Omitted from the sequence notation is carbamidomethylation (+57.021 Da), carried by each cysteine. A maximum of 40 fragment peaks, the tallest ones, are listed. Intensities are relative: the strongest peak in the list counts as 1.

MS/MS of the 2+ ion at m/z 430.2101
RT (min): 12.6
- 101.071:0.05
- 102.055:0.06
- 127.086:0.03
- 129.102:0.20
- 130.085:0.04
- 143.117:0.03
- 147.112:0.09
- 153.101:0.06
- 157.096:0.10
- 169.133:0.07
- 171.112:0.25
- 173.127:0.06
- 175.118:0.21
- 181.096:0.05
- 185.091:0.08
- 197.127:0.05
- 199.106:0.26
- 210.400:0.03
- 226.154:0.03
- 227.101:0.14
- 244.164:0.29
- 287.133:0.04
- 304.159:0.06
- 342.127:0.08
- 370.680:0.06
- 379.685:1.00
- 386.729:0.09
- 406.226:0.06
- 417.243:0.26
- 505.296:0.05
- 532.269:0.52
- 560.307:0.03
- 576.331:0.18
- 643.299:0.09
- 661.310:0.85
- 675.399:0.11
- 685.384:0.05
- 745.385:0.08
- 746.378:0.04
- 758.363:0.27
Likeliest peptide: TPEDIER
Estimated probability: 99%
Modifications: none; Formula: C35H58N10O15; Mass error: -3.1 ppm; Share of listed intensity explained: 69%; Bond coverage: 6 of 6; Observed mass: 858.406 Da; Cleavage: one end was not made by the enzyme; Residues the ladder does not order: none
Peaks accounted for:
379.685: y6^2+
661.310: y5
532.269: y4
758.363: y6
199.106: b2
417.243: y3
171.112: a2
175.118: y1
227.101: int(PE)
643.299: y5-18
342.127: int(PED)
304.159: y2
102.055: Imm-E
370.680: y6-18^2+
181.096: b2-18
287.133: y2-17

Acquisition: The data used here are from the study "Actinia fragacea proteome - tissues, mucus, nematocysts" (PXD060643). Sampled organism(s): Actinia fragacea. Conditions of this sample: extract: SDT buffer protein extract, trypsin digest. Proteins were proteolysed with trypsin. Run on Q Exactive HF, fragmented with HCD.